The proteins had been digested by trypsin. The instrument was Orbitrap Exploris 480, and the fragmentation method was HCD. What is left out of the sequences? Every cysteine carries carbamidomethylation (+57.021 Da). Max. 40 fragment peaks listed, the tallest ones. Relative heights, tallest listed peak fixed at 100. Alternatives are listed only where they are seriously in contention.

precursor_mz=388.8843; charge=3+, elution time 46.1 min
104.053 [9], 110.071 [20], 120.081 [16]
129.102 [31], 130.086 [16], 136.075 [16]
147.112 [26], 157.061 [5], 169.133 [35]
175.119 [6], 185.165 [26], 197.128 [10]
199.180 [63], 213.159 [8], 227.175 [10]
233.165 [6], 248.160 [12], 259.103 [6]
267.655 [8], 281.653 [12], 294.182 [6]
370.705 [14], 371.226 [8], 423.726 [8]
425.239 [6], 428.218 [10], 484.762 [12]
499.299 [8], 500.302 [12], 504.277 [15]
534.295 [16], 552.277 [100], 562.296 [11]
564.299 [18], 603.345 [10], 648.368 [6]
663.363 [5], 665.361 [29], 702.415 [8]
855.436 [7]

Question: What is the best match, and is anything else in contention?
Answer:
1. PVLDHVNAATK: firm, 99%

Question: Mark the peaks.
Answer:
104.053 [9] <?>, 110.071 [20] <immonium H>, 120.081 [16] <?>
129.102 [31] <y1-H2O>, 130.086 [16] <y1-NH3>, 136.075 [16] <?>
147.112 [26] <y1>, 157.061 [5] <?>, 169.133 [35] <a2>
175.119 [6] <?>, 185.165 [26] <?>, 197.128 [10] <b2>
199.180 [63] <?>, 213.159 [8] <?>, 227.175 [10] <?>
233.165 [6] <?>, 248.160 [12] <y2>, 259.103 [6] <?>
267.655 [8] <?>, 281.653 [12] <b5²⁺>, 294.182 [6] <?>
370.705 [14] <y7²⁺>, 371.226 [8] <?>, 423.726 [8] <b8²⁺>
425.239 [6] <b4>, 428.218 [10] <y8²⁺>, 484.762 [12] <y9²⁺>
499.299 [8] <?>, 500.302 [12] <?>, 504.277 [15] <y5>
534.295 [16] <y10²⁺>, 552.277 [100] <?>, 562.296 [11] <b5>
564.299 [18] <?>, 603.345 [10] <y6>, 648.368 [6] <?>
663.363 [5] <?>, 665.361 [29] <?>, 702.415 [8] <?>
855.436 [7] <y8>

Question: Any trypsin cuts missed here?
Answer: Zero.